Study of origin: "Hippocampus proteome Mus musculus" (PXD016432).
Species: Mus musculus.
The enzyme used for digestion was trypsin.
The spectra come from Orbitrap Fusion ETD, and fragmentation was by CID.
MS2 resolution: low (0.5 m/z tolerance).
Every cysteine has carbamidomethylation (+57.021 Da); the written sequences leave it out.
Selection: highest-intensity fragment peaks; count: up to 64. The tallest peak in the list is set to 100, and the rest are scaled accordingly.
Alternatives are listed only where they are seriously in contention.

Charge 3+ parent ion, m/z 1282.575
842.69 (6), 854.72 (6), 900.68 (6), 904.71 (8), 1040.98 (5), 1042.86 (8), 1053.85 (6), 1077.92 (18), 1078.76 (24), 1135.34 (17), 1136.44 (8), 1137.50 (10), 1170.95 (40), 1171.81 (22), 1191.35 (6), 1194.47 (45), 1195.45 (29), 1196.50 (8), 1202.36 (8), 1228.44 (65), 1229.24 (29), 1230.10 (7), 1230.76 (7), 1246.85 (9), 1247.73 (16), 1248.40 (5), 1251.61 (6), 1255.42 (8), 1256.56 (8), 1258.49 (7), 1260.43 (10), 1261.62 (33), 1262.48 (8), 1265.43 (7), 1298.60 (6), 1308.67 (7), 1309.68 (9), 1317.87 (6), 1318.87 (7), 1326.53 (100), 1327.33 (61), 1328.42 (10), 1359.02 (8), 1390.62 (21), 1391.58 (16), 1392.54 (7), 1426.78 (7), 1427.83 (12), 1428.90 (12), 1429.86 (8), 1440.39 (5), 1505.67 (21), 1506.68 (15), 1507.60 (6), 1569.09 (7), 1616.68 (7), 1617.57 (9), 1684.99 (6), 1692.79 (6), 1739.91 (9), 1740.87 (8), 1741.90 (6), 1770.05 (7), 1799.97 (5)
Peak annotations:
ion	m/z
y11	1194.47
y13 +PV	1390.62
y14 +D	1505.67
b15++	854.72
b18++ +TCW	1077.92
b20++ +DA	1170.95
b21++ +D	1228.44
b23++ +PV	1326.53
b31++	1799.97
y11 13C	1195.45
y13 13C	1391.58
y14 13C	1506.68
Top candidate: VPPPVFYN(deam)KPPEIDITCWDADPVPEEEEGFEGGD - tentative